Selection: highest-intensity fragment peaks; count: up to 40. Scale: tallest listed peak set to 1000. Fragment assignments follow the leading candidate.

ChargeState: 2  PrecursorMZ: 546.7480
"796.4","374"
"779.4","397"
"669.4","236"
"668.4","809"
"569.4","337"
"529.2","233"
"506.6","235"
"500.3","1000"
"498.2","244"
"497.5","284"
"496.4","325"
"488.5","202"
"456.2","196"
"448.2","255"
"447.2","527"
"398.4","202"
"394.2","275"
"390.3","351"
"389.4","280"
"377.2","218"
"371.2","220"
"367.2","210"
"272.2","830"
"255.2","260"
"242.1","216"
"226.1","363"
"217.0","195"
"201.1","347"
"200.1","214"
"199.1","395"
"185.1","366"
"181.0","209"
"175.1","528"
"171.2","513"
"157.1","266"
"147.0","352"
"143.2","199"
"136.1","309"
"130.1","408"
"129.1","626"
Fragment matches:
m/z 157.1: y(1)-H2O+
m/z 171.2: a(2)+
m/z 175.1: y(1)+
m/z 181.0: b(2)-H2O+
m/z 199.1: b(2)+
m/z 255.2: y(2)-NH3+
m/z 272.2: y(2)+
m/z 496.4: y(8)++
m/z 500.3: y(4)+
m/z 569.4: y(5)-H3PO4+
m/z 668.4: y(6)-H3PO4+
m/z 669.4: y(6)-H3PO4+ M+1
m/z 796.4: y(7)-H3PO4+
Peptide candidates:
1) TPQVS[Phospho]PMPR (prob. 0.99)
Modified residues: phosphorylation on S5 | Elemental formula: C43H74N13O16PS | Theoretical neutral mass: 1091.4835 Da | Share of listed intensity explained: 43% | Backbone bonds with an ion: 5 of 8 | Source protein: Zinc finger protein 521 (Znf521, Q6KAS7) | Position in protein: 1175-1183 | Precursor neutral mass: 1091.481 Da | Order not fixed by the main ion series: Q3-S5, P6-M7

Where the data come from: The biological source of the sample is Mus musculus. Instrument: Orbitrap Fusion Lumos. MS2 resolution: low (0.5 m/z tolerance).